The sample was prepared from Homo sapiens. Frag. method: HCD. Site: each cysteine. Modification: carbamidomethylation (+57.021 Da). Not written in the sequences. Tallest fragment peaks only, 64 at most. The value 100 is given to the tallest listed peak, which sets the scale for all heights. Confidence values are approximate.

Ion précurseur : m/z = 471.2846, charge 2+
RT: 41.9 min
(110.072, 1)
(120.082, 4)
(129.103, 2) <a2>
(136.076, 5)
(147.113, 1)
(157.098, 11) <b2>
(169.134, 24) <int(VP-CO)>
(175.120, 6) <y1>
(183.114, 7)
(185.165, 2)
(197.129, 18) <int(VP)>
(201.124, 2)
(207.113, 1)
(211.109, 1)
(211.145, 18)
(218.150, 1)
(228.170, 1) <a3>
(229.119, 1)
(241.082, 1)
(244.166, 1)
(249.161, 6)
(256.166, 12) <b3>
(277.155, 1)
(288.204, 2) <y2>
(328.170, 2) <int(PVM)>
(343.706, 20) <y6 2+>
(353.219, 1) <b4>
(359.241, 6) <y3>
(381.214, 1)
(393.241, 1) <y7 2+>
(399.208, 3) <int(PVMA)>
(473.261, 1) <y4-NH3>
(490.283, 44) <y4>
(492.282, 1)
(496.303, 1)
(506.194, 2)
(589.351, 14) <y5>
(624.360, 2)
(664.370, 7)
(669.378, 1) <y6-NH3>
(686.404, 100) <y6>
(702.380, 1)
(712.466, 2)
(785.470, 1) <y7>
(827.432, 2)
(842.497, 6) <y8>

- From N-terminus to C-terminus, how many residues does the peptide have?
  Residue count: 9.

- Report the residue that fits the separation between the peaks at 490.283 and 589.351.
  For a gap of 99.068, the match is valine (V), with residue mass 99.068.

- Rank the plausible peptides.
  VGVPVMAIR
Match probability: 0.99

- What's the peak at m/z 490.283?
  The ion y4 gives the peak at m/z 490.283; it corresponds to the last 4 residues (MAIR), charge 1+.

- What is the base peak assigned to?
  m/z 686.404 is assigned as y6, that is, the last 6 residues (PVMAIR), charge 1+.